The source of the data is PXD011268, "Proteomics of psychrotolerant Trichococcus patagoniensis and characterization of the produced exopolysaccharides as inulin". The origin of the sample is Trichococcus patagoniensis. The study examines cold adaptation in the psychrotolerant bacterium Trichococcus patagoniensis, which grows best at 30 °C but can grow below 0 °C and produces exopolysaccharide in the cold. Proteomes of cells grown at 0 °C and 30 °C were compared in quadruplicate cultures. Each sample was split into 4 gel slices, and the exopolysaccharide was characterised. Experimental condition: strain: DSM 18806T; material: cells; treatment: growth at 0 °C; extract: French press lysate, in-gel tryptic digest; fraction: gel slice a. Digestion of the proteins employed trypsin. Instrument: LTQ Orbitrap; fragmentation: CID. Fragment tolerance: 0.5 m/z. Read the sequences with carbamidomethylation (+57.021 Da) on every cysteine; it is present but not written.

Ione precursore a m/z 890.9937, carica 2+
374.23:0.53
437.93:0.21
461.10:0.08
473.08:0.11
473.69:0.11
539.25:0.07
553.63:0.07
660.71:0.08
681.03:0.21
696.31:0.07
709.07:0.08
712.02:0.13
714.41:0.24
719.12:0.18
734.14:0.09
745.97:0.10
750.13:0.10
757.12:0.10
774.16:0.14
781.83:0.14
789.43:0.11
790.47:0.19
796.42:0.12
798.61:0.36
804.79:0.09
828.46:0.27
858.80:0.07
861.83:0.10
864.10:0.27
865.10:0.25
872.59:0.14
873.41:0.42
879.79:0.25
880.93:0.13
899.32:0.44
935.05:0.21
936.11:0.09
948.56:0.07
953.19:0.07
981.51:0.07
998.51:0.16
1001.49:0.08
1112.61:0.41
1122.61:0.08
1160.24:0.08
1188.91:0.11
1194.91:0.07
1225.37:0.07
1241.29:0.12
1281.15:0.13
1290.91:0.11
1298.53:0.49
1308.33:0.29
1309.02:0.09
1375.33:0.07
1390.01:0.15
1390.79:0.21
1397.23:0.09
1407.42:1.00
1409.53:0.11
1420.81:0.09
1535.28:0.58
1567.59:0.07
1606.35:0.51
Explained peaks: y3 +QAR (374.23); y4 +V (473.08); y6 +QI (714.41); y7 +N (828.46); y8 +A (899.32); y9 +V (998.51); y10 +N (1112.61); y12 +GE (1298.53); y15^2 +QGL (798.61); b14 (1407.42); y6-H2O (696.31); y9-NH3 (981.51); b14-NH3 (1390.79)
Leading candidate: AIQGLGENVANQIVQAR
Reliability: 0.99
Lower-ranked matches: none
Mods: none
Theoretical neutral mass: 1779.9591 Da
Precursor error: +7.7 ppm
Bond coverage: 9 of 16
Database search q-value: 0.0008
From protein: DNA polymerase III PolC-type (polC, A0A2T5IK89)
Protein positions: 1384-1400
Precursor neutral mass: 1779.973 Da